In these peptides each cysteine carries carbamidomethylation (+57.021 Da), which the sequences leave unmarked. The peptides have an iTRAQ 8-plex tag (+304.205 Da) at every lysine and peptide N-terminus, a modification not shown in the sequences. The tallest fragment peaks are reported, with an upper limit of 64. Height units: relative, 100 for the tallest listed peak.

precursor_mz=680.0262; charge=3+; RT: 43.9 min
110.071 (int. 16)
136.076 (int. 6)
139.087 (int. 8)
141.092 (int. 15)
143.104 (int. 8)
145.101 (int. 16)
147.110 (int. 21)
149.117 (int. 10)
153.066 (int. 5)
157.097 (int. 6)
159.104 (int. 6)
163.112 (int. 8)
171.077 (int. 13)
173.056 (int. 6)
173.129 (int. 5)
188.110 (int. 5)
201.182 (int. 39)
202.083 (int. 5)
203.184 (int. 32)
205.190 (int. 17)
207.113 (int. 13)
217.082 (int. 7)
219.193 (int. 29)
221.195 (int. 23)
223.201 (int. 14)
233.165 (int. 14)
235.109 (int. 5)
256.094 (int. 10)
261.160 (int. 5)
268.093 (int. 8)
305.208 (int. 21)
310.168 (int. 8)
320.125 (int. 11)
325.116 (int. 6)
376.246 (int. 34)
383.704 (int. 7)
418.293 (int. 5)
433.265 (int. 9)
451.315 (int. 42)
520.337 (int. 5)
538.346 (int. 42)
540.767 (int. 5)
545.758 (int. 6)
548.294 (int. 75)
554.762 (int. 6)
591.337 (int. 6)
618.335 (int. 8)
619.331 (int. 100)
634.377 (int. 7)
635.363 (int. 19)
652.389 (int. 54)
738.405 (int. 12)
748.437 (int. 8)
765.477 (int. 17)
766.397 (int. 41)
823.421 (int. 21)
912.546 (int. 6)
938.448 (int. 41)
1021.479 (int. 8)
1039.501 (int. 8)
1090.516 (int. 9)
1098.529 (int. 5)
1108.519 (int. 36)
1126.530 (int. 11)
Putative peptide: AGDAFGDTSFLNSK [0.99]
Formula: C76[13C]14H140N22[15N]2O29; Precursor error: -3.0 ppm; Matched intensity: 63%; Backbone bonds with an ion: 13 of 13; Neutral mass: 2037.057 Da; Stretches of unproven order: none
Labelled peaks:
b4 619.331
b3 548.294
y3 652.389
y2 538.346
y1 451.315
b7 938.448
b5 766.397
b9-H2O 1108.519
b1 376.246
b6 823.421
intact tag 305.208
y3-NH3 635.363
y4 765.477
int. SF-CO 207.113
a5 738.405
b9 1126.530
int. FGD 320.125
b2 433.265
b8-H2O 1021.479
b8 1039.501
y4-NH3 748.437
y3-H2O 634.377
int. DT 217.082
int. GD 173.056
a4 591.337
y5 912.546
y2-NH3(2+) 261.160
a9 1098.529
y2-H2O 520.337
int. SF 235.109
int. NS 202.083

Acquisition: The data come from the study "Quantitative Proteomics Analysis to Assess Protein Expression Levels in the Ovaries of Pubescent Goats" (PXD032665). Source species: Capra hircus. Sample conditions: strain: Anhui white goat; material: ovary; itraq mix: prepubertal and pubertal ovaries. The enzyme used for digestion was trypsin. What were the spectra measured on? Q Exactive HF.